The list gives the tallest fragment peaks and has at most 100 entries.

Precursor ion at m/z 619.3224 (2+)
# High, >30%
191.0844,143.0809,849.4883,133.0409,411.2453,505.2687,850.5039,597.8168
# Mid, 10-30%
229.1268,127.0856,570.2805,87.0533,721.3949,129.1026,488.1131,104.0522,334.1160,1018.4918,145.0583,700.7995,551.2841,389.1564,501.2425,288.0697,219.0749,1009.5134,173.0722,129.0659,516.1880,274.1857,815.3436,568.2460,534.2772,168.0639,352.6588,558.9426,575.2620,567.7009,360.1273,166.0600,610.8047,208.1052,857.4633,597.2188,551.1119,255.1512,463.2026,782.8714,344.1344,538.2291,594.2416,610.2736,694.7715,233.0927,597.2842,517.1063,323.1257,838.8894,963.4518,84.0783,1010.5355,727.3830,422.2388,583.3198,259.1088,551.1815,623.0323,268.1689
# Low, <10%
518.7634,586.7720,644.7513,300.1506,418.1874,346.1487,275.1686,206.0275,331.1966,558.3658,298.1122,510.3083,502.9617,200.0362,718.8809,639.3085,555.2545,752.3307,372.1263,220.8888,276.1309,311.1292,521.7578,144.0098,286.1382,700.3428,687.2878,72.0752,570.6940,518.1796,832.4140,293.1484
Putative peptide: GK[+43.0058]C[+57.0215]PLEVHVR
ID confidence: 85%
Calculated mass: 1236.6397 Da
Mass error: -7.7 ppm
Protein match: Dimethyl sulfoxide reductase (dmsA, I3R6N6)
Residues: 69-78
Species: Haloferax mediterranei
Residues the ladder does not order: G1-K2, P4-L5, V9-R10
Fragment assignments: 274.1857 (y2); 411.2453 (y3); 510.3083 (y4); 849.4883 (y7); 1009.5134 (y8); 505.2687 (y8++); 229.1268 (b2); 389.1564 (b3); 300.1506 (b5++); 372.1263 (b3-NH3); 610.8047 (precursor-NH3++); 133.0409 (C(cam) immonium)

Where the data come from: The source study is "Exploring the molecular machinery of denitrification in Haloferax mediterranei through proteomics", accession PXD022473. The sample was prepared from Haloferax mediterranei ATCC 33500. Recorded for this sample: strain: R-4 (ATCC 33500); material: membrane fraction (detergent micelles); genotype: wild type; treatment: anaerobic with 50 mM nitrate (denitrifying); time: 6 days anaerobic incubation; medium: 20% salt water with 0.5% yeast extract; extract: Triton X-100 solubilised membrane proteins; method: reversed-phase peptide LC, positive ESI QTOF, Auto MS/MS. Enzyme used for proteolysis: trypsin. The experiment used CID for fragmentation.